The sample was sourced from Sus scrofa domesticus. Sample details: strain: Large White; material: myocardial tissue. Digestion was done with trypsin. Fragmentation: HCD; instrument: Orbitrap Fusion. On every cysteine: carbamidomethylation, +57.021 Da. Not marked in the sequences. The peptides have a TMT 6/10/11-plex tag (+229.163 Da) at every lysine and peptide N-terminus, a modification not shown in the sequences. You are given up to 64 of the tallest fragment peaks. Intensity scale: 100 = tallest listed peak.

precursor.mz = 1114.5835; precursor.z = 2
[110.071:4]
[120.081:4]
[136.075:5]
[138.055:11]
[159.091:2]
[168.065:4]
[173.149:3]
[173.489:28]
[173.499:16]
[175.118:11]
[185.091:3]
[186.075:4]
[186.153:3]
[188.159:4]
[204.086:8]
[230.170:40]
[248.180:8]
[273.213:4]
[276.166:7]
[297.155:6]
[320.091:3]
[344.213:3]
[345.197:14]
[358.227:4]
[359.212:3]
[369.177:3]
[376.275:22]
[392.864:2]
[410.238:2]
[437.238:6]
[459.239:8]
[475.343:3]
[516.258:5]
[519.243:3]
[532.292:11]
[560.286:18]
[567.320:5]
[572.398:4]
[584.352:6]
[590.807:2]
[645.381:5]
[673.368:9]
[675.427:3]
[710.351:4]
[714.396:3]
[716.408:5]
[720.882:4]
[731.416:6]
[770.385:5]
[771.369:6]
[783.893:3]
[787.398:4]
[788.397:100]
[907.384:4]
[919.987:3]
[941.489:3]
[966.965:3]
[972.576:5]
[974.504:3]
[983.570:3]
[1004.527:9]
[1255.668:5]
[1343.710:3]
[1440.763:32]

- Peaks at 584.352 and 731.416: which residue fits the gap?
  Measured gap 147.064 versus residue mass 147.068: a match to phenylalanine (F).

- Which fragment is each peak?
  175.118 is y1 +R, 584.352 is y5, 731.416 is y6 +F, 1004.527 is y8 +LC, 1343.710 is y11 +PLE, 1440.763 is y12 +P, 720.882 is y12++, 345.197 is b1 +D, 459.239 is b2 +N, 560.286 is b3 +T, 673.368 is b4 +L, 788.397 is b5 +D, 567.320 is y5-NH3, 714.396 is y6-NH3, 770.385 is b5-H2O, 771.369 is b5-NH3, 532.292 is a3, 297.155 is internal PAQ, 410.238 is internal PAQL, 437.238 is internal PPLE, 710.351 is internal PPLELC, 120.081 is immonium F, 230.170 is cleaved tag

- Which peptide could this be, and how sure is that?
    DNTLDPPLELCFPAQLR 99%